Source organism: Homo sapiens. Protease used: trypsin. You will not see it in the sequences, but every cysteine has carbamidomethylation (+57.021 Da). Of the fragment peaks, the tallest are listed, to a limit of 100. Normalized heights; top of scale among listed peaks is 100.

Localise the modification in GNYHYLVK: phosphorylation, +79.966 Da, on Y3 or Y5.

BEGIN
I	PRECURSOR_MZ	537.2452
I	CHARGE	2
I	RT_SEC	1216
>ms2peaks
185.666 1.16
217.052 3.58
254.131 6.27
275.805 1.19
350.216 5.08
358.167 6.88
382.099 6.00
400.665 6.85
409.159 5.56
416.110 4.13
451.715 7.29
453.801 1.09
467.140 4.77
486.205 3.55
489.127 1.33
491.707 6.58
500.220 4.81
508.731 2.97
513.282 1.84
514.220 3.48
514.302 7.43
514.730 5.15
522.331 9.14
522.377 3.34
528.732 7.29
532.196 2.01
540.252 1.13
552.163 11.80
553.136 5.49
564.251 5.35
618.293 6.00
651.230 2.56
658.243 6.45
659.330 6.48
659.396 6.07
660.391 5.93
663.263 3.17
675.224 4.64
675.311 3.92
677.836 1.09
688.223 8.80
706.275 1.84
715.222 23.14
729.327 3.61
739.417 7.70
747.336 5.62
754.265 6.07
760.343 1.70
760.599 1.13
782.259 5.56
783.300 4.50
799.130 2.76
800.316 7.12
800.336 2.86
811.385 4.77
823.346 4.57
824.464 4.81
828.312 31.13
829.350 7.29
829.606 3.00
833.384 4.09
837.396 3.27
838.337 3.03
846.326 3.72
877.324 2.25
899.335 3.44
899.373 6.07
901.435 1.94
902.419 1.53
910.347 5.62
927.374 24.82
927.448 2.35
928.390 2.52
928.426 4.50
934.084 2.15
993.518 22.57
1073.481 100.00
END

The site is Y3, and the peptide is written GNY[Phospho]HYLVK. ion(s): y4 at 522.331, b4 at 552.163 and y5 at 659.396 | fits: Y3 | does not fit: Y5.

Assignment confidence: 99%
Peak annotations: {"y4": 522.331, "y5": 659.396, "y6": 902.419, "y6^2": 451.715, "y7^2": 508.731, "b4": 552.163, "b5": 715.222, "b6": 828.312, "b7": 927.374, "y7-NH3^2": 500.220, "b7-NH3": 910.347, "a6": 800.316, "prec-NH3^2": 528.732, "prec": 1073.481, "internal-HYLV": 513.282}